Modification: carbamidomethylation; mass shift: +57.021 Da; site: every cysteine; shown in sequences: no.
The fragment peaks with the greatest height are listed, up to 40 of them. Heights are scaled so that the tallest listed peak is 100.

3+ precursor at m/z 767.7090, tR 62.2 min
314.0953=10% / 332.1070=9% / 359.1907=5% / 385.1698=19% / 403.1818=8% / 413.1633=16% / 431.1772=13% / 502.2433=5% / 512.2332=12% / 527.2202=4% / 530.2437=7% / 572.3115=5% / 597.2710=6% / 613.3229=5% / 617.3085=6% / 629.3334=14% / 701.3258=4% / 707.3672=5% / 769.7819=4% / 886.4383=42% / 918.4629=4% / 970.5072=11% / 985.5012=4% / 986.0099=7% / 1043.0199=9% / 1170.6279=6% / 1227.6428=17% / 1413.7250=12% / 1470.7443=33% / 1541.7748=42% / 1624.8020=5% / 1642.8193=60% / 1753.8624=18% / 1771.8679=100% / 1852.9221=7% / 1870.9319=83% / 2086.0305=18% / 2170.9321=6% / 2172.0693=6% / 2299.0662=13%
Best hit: ESDVVETAGWGSLNNLGGRPDK
Estimated probability: 99%
Elemental formula: C97H153N29O36; Monoisotopic mass: 2300.1033 Da; Mass error: +0.8 ppm; Matched intensity: 86%; Cleavages seen: 15 of 21; Precursor neutral mass: 2300.105 Da; Residues whose order the peaks leave open: S12-L13, N14-L16, G18-R19, P20-K22
Peak identities:
359.1907	y3+
572.3115	y5+
629.3334	y6+
970.5072	y9+
1170.6279	y11+
1227.6428	y12+
1413.7250	y13+
707.3672	y13++
1470.7443	y14+
1541.7748	y15+
1642.8193	y16+
1771.8679	y17+
886.4383	y17++
1870.9319	y18+
985.5012	y19++
1043.0199	y20++
2172.0693	y21+
332.1070	b3+
431.1772	b4+
530.2437	b5+
1624.8020	y16-H2O+
1753.8624	y17-H2O+
1852.9221	y18-H2O+
314.0953	b3-H2O+
413.1633	b4-H2O+
512.2332	b5-H2O+
403.1818	a4+
986.0099	y19++ M+1

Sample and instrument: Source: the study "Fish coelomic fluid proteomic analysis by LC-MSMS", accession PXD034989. Proteolysis: trypsin. These spectra were measured on timsTOF Pro.